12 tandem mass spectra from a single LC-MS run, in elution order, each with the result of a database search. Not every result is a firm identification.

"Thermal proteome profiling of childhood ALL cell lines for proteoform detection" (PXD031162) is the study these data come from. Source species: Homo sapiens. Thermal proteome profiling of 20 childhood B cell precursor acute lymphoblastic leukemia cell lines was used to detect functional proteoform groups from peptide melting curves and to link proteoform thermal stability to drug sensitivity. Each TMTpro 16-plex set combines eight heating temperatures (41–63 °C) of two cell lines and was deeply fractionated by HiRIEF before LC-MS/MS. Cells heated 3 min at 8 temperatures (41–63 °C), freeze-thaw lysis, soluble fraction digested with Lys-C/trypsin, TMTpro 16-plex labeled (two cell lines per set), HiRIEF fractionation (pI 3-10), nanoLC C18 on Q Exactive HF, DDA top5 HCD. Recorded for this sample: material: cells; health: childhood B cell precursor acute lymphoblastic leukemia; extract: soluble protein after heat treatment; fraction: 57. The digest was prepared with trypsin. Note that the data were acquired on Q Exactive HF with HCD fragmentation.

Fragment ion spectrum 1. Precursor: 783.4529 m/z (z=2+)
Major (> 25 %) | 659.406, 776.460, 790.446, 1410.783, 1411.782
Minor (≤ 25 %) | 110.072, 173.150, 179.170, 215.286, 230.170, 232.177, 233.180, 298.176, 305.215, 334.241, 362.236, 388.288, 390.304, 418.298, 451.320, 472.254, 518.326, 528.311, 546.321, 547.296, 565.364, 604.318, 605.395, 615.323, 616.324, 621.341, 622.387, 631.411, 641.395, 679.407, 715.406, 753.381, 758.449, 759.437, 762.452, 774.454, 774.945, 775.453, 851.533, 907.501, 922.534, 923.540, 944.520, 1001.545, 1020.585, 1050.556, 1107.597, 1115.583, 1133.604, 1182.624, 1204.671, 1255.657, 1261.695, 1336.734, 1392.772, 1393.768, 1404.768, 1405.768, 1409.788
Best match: (tmtpro)-GPSLMPGGNK(tmtpro)
How sure: confident
Other candidates: none in contention
Modified residues: a TMTpro tag on the N-terminus and a TMTpro tag on K10 | Formula: C56[13C]14H118N14[15N]4O19S | Theoretical neutral mass: 1564.8892 Da | Matched intensity: 63% | Backbone bonds with an ion: 8 of 9 | Peptide ends: one end was not made by the enzyme
Fragment ions: 298.176 (internal PSL) | 305.215 (tag ion) | 334.241 (a1) | 362.236 (b1) | 451.320 (y1) | 518.326 (a3) | 528.311 (b3-H2O) | 546.321 (b3) | 565.364 (y2) | 622.387 (y3) | 631.411 (a4) | 641.395 (b4-H2O) | 659.406 (b4) | 679.407 (y4) | 759.437 (y5-NH3) | 762.452 (a5) | 774.454 (parent-H2O^2) | 774.945 (parent-NH3^2) | 775.453 (parent-NH3^2 13C) | 776.460 (y5) | 790.446 (b5) | 907.501 (y6) | 944.520 (b7) | 1001.545 (b8) | 1020.585 (y7) | 1115.583 (b9) | 1204.671 (y9)

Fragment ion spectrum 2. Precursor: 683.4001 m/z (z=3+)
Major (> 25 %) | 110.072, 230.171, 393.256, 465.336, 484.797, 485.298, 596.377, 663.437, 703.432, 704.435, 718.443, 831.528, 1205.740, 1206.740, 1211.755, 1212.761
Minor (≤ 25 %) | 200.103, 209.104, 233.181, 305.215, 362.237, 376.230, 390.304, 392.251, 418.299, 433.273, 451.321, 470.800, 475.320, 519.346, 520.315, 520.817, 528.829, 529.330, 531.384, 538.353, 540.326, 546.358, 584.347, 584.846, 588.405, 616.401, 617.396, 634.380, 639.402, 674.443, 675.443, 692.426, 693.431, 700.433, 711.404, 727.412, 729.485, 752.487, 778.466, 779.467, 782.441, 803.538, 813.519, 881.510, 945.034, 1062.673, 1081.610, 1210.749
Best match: unassigned

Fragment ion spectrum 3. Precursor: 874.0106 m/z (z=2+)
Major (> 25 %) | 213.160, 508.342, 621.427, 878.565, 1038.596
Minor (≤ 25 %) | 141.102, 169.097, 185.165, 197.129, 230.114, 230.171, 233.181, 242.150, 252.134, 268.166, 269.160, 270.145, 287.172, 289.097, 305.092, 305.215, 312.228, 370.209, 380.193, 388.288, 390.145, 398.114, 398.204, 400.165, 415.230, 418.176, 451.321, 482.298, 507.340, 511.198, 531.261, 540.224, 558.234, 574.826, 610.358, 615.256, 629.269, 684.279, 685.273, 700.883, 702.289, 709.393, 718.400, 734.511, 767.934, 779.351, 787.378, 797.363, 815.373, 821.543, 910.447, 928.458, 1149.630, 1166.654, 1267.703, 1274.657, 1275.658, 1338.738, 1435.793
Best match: LVVPATQC(cam)GSLIGK(tmtpro)
How sure: confident
Other candidates: none in contention
Modified residues: carbamidomethylation on C8 and a TMTpro tag on K14 | Formula: C71[13C]7H136N18[15N]2O22S | Theoretical neutral mass: 1746.0034 Da | Matched intensity: 83% | Backbone bonds with an ion: 12 of 13
Fragment ions: 141.102 (internal PA-CO) | 169.097 (internal PA) | 185.165 (a2) | 197.129 (internal VP) | 213.160 (b2) | 230.114 (internal TQ) | 252.134 (internal PAT-H2O) | 268.166 (internal VPA) | 270.145 (internal PAT) | 289.097 (internal QC(cam)) | 305.092 (internal C(cam)GS) | 305.215 (tag ion) | 312.228 (b3) | 390.145 (internal TQC(cam)) | 398.204 (internal PATQ) | 418.176 (internal C(cam)GSL) | 451.321 (y1) | 508.342 (y2) | 558.234 (internal PATQC(cam)) | 574.826 (y8-H2O^2) | 615.256 (internal PATQC(cam)G) | 621.427 (y3) | 709.393 (y11-H2O^2) | 718.400 (y11^2) | 734.511 (y4) | 767.934 (y12^2) | 821.543 (y5) | 878.565 (y6) | 1038.596 (y7) | 1149.630 (y8-NH3) | 1166.654 (y8) | 1267.703 (y9) | 1338.738 (y10) | 1435.793 (y11)

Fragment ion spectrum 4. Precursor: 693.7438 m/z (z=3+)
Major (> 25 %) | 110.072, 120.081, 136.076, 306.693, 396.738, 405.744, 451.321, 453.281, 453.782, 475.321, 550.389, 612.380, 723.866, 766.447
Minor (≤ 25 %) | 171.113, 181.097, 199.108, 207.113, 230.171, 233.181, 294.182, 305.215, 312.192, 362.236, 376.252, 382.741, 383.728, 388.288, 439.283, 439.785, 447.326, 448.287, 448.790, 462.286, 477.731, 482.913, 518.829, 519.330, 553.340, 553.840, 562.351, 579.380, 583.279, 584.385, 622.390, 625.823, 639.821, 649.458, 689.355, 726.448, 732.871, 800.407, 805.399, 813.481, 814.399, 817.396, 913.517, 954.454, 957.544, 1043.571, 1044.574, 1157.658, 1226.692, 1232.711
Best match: (tmtpro)-GIHPTIISE(me)SFQK(tmtpro)
How sure: likely
Other candidates: none in contention
Fragment ions: 110.072 (imm(H)) | 120.081 (imm(F)) | 171.113 (internal PT-CO) | 181.097 (internal PT-H2O) | 199.108 (internal PT) | 294.182 (internal PTI-H2O) | 305.215 (tag ion) | 306.693 (b3^2) | 312.192 (internal PTI) | 362.236 (b1) | 396.738 (b5-H2O^2) | 405.744 (b5^2) | 447.326 (a2) | 451.321 (y1) | 453.281 (b6-H2O^2) | 453.782 (b6-H2O^2 13C) | 462.286 (b6^2) | 475.321 (b2) | 518.829 (b7^2) | 519.330 (b7^2 13C) | 553.340 (b8-H2O^2) | 553.840 (b8-H2O^2 13C) | 579.380 (y2) | 584.385 (a3) | 612.380 (b3) | 726.448 (y3) | 813.481 (y4) | 1043.571 (y6) | 1044.574 (y6 13C)

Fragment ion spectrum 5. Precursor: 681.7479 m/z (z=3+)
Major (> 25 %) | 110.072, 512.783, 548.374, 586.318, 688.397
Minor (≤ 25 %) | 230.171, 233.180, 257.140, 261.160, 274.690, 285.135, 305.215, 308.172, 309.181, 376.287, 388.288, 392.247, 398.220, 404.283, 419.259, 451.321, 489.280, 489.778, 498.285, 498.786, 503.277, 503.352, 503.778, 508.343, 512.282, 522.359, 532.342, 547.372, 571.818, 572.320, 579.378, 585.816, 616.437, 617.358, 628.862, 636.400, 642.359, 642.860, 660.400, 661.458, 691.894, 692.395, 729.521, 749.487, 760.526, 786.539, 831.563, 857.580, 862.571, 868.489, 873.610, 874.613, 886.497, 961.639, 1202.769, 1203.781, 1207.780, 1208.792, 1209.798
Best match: (tmtpro)-SPQAPTHFLVIPK(tmtpro)
How sure: confident
Other candidates: none in contention
Modified residues: a TMTpro tag on the N-terminus and a TMTpro tag on K13 | Formula: C84[13C]14H157N19[15N]4O23 | Theoretical neutral mass: 2042.2174 Da | Matched intensity: 53% | Backbone bonds with an ion: 10 of 12 | Peptide ends: one end was not made by the enzyme
Fragment ions: 110.072 (imm(H)) | 257.140 (internal HF-CO) | 261.160 (internal FL) | 274.690 (y2^2) | 285.135 (internal HF) | 305.215 (tag ion) | 392.247 (b1) | 398.220 (internal HFL) | 451.321 (y1) | 503.277 (b7-H2O^2) | 503.778 (b7-H2O^2 13C) | 512.282 (b7^2) | 548.374 (y2) | 579.378 (y7^2) | 585.816 (b8^2) | 617.358 (b3) | 642.359 (b9^2) | 660.400 (a4) | 661.458 (y3) | 688.397 (b4) | 691.894 (b10^2) | 760.526 (y4) | 868.489 (b6-H2O) | 873.610 (y5) | 886.497 (b6)

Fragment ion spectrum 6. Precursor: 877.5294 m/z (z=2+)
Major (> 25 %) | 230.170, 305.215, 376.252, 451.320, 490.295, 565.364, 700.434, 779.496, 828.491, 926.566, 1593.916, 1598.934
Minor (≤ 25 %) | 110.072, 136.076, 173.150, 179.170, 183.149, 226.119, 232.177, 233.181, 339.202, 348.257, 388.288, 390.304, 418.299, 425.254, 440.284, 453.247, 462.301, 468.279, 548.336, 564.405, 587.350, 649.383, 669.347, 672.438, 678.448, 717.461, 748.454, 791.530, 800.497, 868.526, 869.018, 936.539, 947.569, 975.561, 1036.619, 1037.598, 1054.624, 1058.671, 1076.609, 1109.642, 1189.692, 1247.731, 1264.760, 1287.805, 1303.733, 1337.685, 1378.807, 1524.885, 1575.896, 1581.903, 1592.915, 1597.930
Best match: (tmtpro)-ANPIQFTLNK(tmtpro)
How sure: confident
Other candidates: none in contention
Modified residues: a TMTpro tag on the N-terminus and a TMTpro tag on K10 | Formula: C68[13C]14H134N16[15N]4O21 | Theoretical neutral mass: 1753.0384 Da | Matched intensity: 66% | Backbone bonds with an ion: 9 of 9 | Peptide ends: one end was not made by the enzyme
Fragment ions: 305.215 (tag ion) | 339.202 (internal PIQ) | 348.257 (a1) | 376.252 (b1) | 451.320 (y1) | 453.247 (internal NPIQ) | 462.301 (a2) | 490.295 (b2) | 548.336 (y2-NH3) | 565.364 (y2) | 587.350 (b3) | 672.438 (a4) | 678.448 (y3) | 700.434 (b4) | 779.496 (y4) | 800.497 (a5) | 828.491 (b5) | 868.526 (parent-H2O^2) | 869.018 (parent-NH3^2) | 926.566 (y5) | 947.569 (a6) | 975.561 (b6) | 1036.619 (y6-H2O) | 1037.598 (y6-NH3) | 1054.624 (y6) | 1076.609 (b7) | 1189.692 (b8) | 1247.731 (y8-NH3) | 1264.760 (y8) | 1303.733 (b9) | 1378.807 (y9)

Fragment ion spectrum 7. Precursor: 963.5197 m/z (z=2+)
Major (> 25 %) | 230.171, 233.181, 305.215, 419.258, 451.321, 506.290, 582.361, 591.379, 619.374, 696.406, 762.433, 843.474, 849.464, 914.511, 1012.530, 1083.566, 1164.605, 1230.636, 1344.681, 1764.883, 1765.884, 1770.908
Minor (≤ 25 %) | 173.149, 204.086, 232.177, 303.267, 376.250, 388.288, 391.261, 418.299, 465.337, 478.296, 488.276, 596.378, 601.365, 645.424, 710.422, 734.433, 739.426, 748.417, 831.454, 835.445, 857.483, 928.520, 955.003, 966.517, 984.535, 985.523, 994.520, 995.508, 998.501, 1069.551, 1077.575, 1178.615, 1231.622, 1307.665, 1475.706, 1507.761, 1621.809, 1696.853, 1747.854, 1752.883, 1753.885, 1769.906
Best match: (tmtpro)-NSLE(me)SYAFNMK(tmtpro)
How sure: probable
Other candidates: none in contention
Modified residues: a TMTpro tag on the N-terminus, methylation on E4 and a TMTpro tag on K11 | Formula: C74[13C]14H138N16[15N]4O25S | Theoretical neutral mass: 1925.0214 Da | Matched intensity: 64% | Backbone bonds with an ion: 10 of 10
Fragment ions: 305.215 (tag ion) | 391.261 (a1) | 419.258 (b1) | 451.321 (y1) | 478.296 (a2) | 488.276 (b2-H2O) | 506.290 (b2) | 582.361 (y2) | 591.379 (a3) | 601.365 (b3-H2O) | 619.374 (b3) | 696.406 (y3) | 762.433 (b4) | 831.454 (b5-H2O) | 843.474 (y4) | 849.464 (b5) | 914.511 (y5) | 955.003 (parent-NH3^2) | 984.535 (a6) | 994.520 (b6-H2O) | 995.508 (b6-NH3) | 1012.530 (b6) | 1077.575 (y6) | 1083.566 (b7) | 1164.605 (y7) | 1230.636 (b8) | 1307.665 (y8) | 1344.681 (b9) | 1475.706 (b10)

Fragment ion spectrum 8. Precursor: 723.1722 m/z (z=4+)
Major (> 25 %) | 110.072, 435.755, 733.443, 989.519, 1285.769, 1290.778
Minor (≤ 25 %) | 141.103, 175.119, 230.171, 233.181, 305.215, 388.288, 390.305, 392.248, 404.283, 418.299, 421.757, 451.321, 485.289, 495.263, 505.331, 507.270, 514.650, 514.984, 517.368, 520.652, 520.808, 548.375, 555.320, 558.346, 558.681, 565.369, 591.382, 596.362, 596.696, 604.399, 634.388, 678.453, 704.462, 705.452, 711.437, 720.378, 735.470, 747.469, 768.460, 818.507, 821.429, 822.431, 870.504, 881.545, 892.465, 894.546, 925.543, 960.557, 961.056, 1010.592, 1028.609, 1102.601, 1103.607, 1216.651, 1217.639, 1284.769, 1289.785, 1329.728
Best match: (tmtpro)-SIVEHVASK(tmtpro)LNIPATNVFANR via the M+1 peak
How sure: confident
Other candidates: none in contention
Modified residues: a TMTpro tag on the N-terminus and a TMTpro tag on K9 | Formula: C117[13C]14H216N32[15N]4O36 | Theoretical neutral mass: 2887.6529 Da | Matched intensity: 62% | Backbone bonds with an ion: 16 of 20
Fragment ions: 110.072 (imm(H)) | 175.119 (y1) | 305.215 (tag ion) | 392.248 (b1) | 435.755 (b5^2) | 485.289 (b6^2) | 495.263 (y9^2) | 505.331 (b2) | 507.270 (y4) | 520.652 (b9^3) | 520.808 (b7^2) | 555.320 (b8-H2O^2) | 558.346 (b10^3) | 558.681 (b10^3 13C) | 591.382 (internal ASK(tmtpro)) | 596.362 (b11^3) | 596.696 (b11^3 13C) | 604.399 (b3) | 704.462 (internal ASK(tmtpro)L) | 705.452 (a4) | 720.378 (y6) | 733.443 (b4) | 747.469 (internal SK(tmtpro)LN) | 821.429 (y7) | 822.431 (y7 13C) | 870.504 (b5) | 892.465 (y8) | 960.557 (y15^2) | 961.056 (y15^2 13C) | 989.519 (y9) | 1102.601 (y10) | 1103.607 (y10 13C) | 1216.651 (y11) | 1329.728 (y12)

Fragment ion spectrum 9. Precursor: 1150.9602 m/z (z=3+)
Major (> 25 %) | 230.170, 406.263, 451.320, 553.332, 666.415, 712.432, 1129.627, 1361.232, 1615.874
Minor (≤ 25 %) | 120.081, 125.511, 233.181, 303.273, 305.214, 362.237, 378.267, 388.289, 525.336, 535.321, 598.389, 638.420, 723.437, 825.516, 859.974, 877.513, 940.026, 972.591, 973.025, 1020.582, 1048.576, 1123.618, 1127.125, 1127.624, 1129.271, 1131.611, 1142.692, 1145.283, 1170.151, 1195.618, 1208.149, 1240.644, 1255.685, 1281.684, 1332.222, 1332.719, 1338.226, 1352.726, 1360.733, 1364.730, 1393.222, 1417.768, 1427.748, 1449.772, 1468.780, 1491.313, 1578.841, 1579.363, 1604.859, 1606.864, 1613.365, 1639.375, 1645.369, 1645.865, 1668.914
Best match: (tmtpro)-TFIGPGGNM(ox)PGYLRPETAQGIFLNFK(tmtpro) via the M+1 peak
How sure: probable
Other candidates: none in contention
Modified residues: a TMTpro tag on the N-terminus, oxidation on M9 and a TMTpro tag on K26 | Formula: C147[13C]14H247N35[15N]4O42S | Theoretical neutral mass: 3448.8463 Da | Matched intensity: 46% | Backbone bonds with an ion: 13 of 25
Fragment ions: 120.081 (imm(F)) | 305.214 (tag ion) | 378.267 (a1) | 406.263 (b1) | 451.320 (y1) | 525.336 (a2) | 535.321 (b2-H2O) | 553.332 (b2) | 598.389 (y2) | 638.420 (a3) | 666.415 (b3) | 712.432 (y3) | 723.437 (b4) | 825.516 (y4) | 877.513 (b6) | 972.591 (y5) | 1020.582 (a8) | 1048.576 (b8) | 1131.611 (b9-CH4SO) | 1142.692 (y7) | 1195.618 (b9)

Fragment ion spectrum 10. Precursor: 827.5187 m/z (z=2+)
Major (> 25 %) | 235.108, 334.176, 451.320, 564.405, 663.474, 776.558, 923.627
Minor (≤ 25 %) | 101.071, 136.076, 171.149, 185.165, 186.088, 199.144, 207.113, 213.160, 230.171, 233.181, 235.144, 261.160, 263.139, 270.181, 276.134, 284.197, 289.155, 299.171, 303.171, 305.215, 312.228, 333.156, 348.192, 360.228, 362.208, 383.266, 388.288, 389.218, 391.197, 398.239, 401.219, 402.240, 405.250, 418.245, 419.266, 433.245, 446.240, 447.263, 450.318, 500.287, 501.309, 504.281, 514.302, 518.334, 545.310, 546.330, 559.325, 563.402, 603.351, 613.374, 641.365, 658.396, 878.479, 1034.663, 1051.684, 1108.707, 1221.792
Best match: AYVVLGQFLVLK(tmtpro)
How sure: confident
Other candidates: none in contention
Modified residues: a TMTpro tag on K12 | Formula: C75[13C]7H133N15[15N]2O18 | Theoretical neutral mass: 1653.0190 Da | Matched intensity: 86% | Backbone bonds with an ion: 10 of 11
Fragment ions: 101.071 (imm(Q)) | 136.076 (imm(Y)) | 171.149 (internal VV-CO) | 185.165 (internal VL-CO) | 186.088 (internal GQ) | 199.144 (internal VV) | 207.113 (a2) | 213.160 (internal VL) | 235.108 (b2) | 235.144 (internal YV-CO) | 261.160 (internal FL) | 263.139 (internal YV) | 270.181 (internal VLG) | 276.134 (internal QF) | 299.171 (internal LGQ) | 305.215 (tag ion) | 312.228 (internal VVL) | 333.156 (internal GQF) | 334.176 (b3) | 360.228 (internal FLV) | 362.208 (internal YVV) | 389.218 (internal QFL) | 398.239 (internal VLGQ) | 405.250 (a4) | 433.245 (b4) | 446.240 (internal LGQF) | 451.320 (y1) | 518.334 (a5) | 546.330 (b5) | 564.405 (y2) | 603.351 (b6) | 663.474 (y3) | 776.558 (y4) | 878.479 (b8) | 923.627 (y5) | 1034.663 (y6-NH3) | 1051.684 (y6) | 1108.707 (y7) | 1221.792 (y8)

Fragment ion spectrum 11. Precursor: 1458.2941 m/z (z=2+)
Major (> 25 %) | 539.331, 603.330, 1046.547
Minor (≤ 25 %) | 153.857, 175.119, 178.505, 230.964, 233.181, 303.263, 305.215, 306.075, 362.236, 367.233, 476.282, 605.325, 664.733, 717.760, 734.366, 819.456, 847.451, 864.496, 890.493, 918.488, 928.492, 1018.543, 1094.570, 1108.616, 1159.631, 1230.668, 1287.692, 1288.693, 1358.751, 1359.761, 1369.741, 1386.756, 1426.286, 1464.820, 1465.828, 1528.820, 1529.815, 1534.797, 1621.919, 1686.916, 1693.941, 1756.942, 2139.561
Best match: (tmtpro)-GGGEELAQLAGVPFLGSVPLDPALM(ox)R via the M+1 peak
How sure: confident
Other candidates: none in contention
Modified residues: a TMTpro tag on the N-terminus and oxidation on M25 | Formula: C124[13C]7H213N31[15N]2O39S | Theoretical neutral mass: 2913.5595 Da | Matched intensity: 84% | Backbone bonds with an ion: 14 of 25
Fragment ions: 175.119 (y1) | 305.215 (tag ion) | 362.236 (b1) | 476.282 (b3) | 539.331 (y5-CH4SO) | 603.330 (y5) | 605.325 (b4) | 734.366 (b5) | 819.456 (a6) | 847.451 (b6) | 864.496 (y8-CH4SO) | 890.493 (a7) | 918.488 (b7) | 928.492 (y8) | 1046.547 (b8) | 1159.631 (b9) | 1230.668 (b10) | 1287.692 (b11) | 1288.693 (b11 13C) | 1369.741 (b12-NH3) | 1386.756 (b12) | 1464.820 (y14-CH4SO) | 1465.828 (y14-CH4SO 13C) | 1528.820 (y14) | 1529.815 (y14 13C)

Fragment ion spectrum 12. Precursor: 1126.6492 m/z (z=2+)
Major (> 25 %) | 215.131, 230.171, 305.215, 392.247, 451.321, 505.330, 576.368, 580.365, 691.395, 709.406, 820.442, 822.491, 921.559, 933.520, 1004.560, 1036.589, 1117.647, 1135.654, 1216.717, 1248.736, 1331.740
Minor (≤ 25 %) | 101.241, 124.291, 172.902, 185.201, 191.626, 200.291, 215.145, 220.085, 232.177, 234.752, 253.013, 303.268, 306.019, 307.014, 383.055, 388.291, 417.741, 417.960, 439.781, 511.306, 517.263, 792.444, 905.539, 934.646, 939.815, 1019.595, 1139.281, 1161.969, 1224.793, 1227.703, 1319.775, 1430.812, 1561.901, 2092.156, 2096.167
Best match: no peptide assigned